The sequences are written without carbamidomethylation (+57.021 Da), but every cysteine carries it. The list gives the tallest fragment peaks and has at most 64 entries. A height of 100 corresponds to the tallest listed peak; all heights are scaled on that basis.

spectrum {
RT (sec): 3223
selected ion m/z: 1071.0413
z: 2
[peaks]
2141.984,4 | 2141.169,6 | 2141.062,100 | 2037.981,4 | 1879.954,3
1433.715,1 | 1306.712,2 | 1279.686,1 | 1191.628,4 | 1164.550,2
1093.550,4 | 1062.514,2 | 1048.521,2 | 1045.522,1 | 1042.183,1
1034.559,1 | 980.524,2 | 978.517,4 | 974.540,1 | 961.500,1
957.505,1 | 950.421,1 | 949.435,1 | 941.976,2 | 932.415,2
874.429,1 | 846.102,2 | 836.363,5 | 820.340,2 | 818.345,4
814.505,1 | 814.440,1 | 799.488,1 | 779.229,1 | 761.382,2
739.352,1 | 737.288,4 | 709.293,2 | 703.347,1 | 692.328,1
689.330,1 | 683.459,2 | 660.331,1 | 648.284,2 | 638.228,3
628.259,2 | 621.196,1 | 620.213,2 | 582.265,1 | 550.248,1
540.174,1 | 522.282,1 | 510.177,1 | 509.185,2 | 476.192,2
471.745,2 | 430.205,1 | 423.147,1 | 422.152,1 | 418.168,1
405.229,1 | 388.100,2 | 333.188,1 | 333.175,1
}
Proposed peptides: {"NFCSEVVLVDIKEGFAEGK": 0.99}
Mods: only the fixed ones
Molecular formula: C95H149N23O31S
Calculated monoisotopic mass: 2140.0511 Da
Share of listed intensity explained: 65%
Bond coverage: 10 of 18
Protein's organism: Chryseobacterium nematophagum
Observed mass: 2140.068 Da
Interpreted peaks: y3 333.175, b3 422.152, b4 509.185, b5-H2O 620.213, b5-NH3 621.196, b5 638.228, b6 737.288, b7-H2O 818.345, b7 836.363, b8-NH3 932.415, b8 949.435, y9-NH3 961.500, y9 978.517, b9 1048.521, precursor-NH3(2+) 1062.514, y10 1093.550, y17 1879.954, precursor 2141.062

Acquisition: The specimen is from Chryseobacterium nematophagum. Sample details: material: culture supernatant (secreted proteins); time: overnight culture; extract: TCA precipitation. Digestion of the proteins employed trypsin. The mass spectrometer used for acquisition was timsTOF HT.